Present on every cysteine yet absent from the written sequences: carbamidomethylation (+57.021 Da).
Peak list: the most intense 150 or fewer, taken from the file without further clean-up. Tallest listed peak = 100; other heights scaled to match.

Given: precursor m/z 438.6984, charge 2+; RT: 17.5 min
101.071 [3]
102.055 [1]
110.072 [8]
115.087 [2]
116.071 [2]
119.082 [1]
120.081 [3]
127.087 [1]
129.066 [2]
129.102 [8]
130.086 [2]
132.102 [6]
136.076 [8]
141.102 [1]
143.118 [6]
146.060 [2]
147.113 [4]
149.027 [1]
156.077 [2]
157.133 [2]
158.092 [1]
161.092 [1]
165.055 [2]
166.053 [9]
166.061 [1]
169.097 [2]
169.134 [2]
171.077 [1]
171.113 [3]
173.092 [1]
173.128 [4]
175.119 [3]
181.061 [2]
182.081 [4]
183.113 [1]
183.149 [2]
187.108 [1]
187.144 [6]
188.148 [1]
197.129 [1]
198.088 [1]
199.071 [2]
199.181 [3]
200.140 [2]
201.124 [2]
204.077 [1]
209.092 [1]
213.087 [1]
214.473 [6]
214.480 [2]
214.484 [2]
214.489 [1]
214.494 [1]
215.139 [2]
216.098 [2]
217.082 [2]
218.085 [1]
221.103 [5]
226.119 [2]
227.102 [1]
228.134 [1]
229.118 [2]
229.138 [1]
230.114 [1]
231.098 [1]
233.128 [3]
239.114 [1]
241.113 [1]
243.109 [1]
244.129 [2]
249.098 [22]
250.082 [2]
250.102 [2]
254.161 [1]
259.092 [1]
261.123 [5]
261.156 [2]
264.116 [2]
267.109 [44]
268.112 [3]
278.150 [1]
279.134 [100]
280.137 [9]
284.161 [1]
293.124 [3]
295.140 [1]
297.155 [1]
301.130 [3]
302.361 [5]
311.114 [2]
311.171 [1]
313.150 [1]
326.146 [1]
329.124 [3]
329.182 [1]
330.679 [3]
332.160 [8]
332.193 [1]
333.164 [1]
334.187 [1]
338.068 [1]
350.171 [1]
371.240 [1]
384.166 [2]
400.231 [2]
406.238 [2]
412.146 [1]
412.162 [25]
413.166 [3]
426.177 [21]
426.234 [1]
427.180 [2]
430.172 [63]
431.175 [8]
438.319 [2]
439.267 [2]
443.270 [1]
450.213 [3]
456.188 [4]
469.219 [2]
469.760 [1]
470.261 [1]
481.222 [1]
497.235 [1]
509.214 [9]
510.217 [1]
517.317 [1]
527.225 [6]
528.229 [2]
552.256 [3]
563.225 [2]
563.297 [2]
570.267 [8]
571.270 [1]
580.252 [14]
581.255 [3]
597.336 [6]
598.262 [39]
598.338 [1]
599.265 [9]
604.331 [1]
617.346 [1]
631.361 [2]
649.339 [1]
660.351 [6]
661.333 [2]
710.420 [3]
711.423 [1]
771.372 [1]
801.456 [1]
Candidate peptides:
#1 EHYPAPY (confidence 95%)
Elemental formula: C42H53N9O12 | Bonds covered: 5 of 6 | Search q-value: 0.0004 | Residues whose order the peaks leave open: E1-H2
Assigned peaks: 279.134 = y2+ | 430.172 = b3+ | 267.109 = b2+ | 598.262 = b5+ | 412.162 = b3-H2O+ | 249.098 = b2-H2O+ | 580.252 = b5-H2O+ | 599.265 = b5+ iso1 | 280.137 = y2+ iso1 | 509.214 = b4-H2O+ | 431.175 = b3+ iso1 | 332.160 = y3-H2O+ | 570.267 = a5+ | 110.072 = Imm-H | 136.076 = Imm-Y | 527.225 = b4+ | 261.123 = y2-H2O+ | 182.081 = y1+ | 268.112 = b2+ iso1 | 301.130 = internal-HY | 413.166 = b3-H2O+ iso1 | 581.255 = b5-H2O+ iso1 | 250.102 = b2-H2O+ iso1 | 169.097 = internal-PA | 469.219 = internal-HYPA | 528.229 = b4+ iso1 | 264.116 = b4++ | 141.102 = internal-PA-CO | 102.055 = a1+ | 510.217 = b4-H2O+ iso1 | 333.164 = y3-H2O+ iso1 | 350.171 = y3+ | 239.114 = a2+ | 571.270 = a5+ iso1

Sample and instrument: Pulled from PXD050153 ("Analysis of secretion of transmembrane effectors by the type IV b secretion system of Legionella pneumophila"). Organism of origin: Legionella pneumophila. Enzymatic digestion was performed using trypsin. The fragmentation method was HCD, and the measurements were made on Q Exactive.